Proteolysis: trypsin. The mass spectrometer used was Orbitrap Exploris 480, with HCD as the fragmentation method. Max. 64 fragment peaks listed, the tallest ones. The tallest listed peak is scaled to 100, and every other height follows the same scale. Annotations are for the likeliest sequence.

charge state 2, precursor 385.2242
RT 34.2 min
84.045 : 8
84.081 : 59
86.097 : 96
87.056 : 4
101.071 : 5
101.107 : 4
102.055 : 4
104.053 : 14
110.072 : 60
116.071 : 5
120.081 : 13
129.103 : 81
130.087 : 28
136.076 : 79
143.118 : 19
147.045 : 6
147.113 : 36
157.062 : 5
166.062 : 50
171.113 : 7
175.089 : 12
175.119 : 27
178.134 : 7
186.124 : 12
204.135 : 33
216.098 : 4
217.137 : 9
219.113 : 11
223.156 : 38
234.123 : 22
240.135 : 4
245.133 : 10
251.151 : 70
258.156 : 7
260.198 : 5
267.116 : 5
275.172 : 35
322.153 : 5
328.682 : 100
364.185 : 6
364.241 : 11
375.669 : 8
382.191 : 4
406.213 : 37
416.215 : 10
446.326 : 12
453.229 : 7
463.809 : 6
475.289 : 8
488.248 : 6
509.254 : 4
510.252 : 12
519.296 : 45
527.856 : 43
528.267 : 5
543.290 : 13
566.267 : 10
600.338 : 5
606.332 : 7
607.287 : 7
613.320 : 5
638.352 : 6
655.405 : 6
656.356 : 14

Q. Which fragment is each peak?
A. 147.113 y1, 204.135 y2, 275.172 y3, 406.213 y4, 519.296 y5, 656.356 y6, 328.682 y6^2, 251.151 b2, 129.103 y1-H2O, 130.087 y1-NH3, 186.124 y2-H2O, 223.156 a2, 217.137 int IM-CO, 245.133 int IM, 382.191 int HIM, 453.229 int HIMA, 84.081 Imm-K-NH3, 86.097 Imm-L/I, 101.107 Imm-K, 104.053 Imm-M, 110.072 Imm-H

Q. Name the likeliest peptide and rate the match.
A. IHIMAGK [high]

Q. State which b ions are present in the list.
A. b2.